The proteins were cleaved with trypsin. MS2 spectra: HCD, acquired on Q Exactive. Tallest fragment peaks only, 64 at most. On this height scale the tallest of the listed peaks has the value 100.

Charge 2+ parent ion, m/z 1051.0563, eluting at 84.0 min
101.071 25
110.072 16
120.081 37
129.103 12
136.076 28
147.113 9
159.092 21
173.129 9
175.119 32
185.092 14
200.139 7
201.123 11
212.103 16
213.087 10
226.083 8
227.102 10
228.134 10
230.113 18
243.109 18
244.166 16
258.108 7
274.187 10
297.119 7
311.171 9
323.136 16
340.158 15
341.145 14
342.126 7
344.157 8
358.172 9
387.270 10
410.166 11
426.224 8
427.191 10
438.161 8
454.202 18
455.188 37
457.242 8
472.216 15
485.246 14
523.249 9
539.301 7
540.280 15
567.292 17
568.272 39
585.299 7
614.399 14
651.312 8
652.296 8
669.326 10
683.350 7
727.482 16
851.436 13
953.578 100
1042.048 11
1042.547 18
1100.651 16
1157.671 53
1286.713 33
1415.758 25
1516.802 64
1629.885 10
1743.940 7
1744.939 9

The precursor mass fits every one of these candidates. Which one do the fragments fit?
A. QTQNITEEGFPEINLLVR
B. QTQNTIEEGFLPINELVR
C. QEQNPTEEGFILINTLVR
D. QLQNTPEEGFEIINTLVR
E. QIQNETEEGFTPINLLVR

(A)
Series b and y, matched ions: 17 for A, 13 for B, 4 for C, 5 for D and 5 for E.

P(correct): 90%
Peak assignments: 953.578: y8; 1516.802: y13; 1157.671: y10; 568.272: b5-NH3; 120.081: immonium F; 455.188: b4-NH3; 1286.713: y11; 175.119: y1; 1415.758: y12; 101.071: a1; 454.202: b4-H2O; 1042.547: precursor-H2O++ iso1; 230.113: b2; 243.109: QN internal; 567.292: b5-H2O; 212.103: b2-H2O; 727.482: y6; 1100.651: y9; 340.158: b3-H2O; 472.216: b4; 614.399: y5; 341.145: b3-NH3; 1042.048: precursor-H2O++; 1629.885: y14; 669.326: b6-NH3; 274.187: y2; 387.270: y3; 213.087: b2-NH3; 227.102: PE internal; 228.134: NI internal; 358.172: b3; 1744.939: y15 iso1; 344.157: TQN internal; 457.242: TQNI internal; 585.299: b5; 1743.940: y15; 200.139: NI-CO internal